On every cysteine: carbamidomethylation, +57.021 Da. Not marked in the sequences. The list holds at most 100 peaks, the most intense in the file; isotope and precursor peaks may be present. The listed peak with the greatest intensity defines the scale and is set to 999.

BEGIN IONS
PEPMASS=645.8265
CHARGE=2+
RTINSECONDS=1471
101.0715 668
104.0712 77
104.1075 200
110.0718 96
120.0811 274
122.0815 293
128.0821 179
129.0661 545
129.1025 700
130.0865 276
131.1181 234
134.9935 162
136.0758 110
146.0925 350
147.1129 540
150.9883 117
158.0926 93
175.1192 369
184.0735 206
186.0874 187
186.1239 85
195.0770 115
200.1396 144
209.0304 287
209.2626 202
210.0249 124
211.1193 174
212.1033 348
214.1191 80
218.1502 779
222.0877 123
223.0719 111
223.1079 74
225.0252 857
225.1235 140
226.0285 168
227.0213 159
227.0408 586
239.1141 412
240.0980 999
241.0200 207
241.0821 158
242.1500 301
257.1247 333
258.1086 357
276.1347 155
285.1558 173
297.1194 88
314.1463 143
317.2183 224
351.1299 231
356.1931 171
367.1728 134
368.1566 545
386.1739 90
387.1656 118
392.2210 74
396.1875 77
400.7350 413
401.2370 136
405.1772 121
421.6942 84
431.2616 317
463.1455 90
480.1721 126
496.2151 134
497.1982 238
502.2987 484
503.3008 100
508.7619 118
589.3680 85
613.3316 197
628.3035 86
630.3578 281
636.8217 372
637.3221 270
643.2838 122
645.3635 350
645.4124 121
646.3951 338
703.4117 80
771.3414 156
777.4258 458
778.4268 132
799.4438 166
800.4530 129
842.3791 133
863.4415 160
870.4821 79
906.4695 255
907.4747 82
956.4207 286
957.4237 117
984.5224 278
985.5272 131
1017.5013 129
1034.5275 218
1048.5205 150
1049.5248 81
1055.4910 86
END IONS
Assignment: QQQEFQANVAK (confident)
Error: +1.6 ppm
Explained intensity: 54%
Cleavages seen: 9 of 10
Precursor neutral mass: 1289.638 Da
Peak labels: 101.0715 is a1 | 120.0811 is imm F | 129.1025 is y1-H2O | 130.0865 is y1-NH3 | 147.1129 is y1 | 158.0926 is internal-AN-CO | 186.0874 is internal-AN | 186.1239 is internal-NV-CO | 200.1396 is y2-H2O | 214.1191 is internal-NV | 218.1502 is y2 | 239.1141 is b2-H2O | 240.0980 is b2-NH3 | 257.1247 is b2 | 258.1086 is internal-QE | 276.1347 is internal-FQ | 285.1558 is internal-ANV | 314.1463 is internal-QAN | 317.2183 is y3 | 356.1931 is internal-ANVA | 367.1728 is b3-H2O | 368.1566 is b3-NH3 | 387.1656 is internal-QEF-H2O | 405.1772 is internal-QEF | 431.2616 is y4 | 496.2151 is b4-H2O | 497.1982 is b4-NH3 | 502.2987 is y5 | 503.3008 is y5 M+1 | 508.7619 is y9-H2O++ | 613.3316 is y6-NH3 | 630.3578 is y6 | 636.8217 is precursor-H2O++ | 637.3221 is precursor-H2O++ M+1 | 643.2838 is b5-H2O | 771.3414 is b6-H2O | 777.4258 is y7 | 778.4268 is y7 M+1 | 842.3791 is b7-H2O | 906.4695 is y8 | 907.4747 is y8 M+1 | 956.4207 is b8-H2O | 957.4237 is b8-H2O M+1 | 1017.5013 is y9-NH3 | 1034.5275 is y9 | 1055.4910 is b9-H2O

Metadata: The analysed material came from Macrostomum lignano. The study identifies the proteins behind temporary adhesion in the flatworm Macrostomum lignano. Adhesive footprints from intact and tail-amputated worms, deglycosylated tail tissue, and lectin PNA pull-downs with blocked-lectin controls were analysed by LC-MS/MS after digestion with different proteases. Sample conditions: strain: DV1. The protease here was trypsin. How were the spectra acquired? On Q Exactive, using HCD.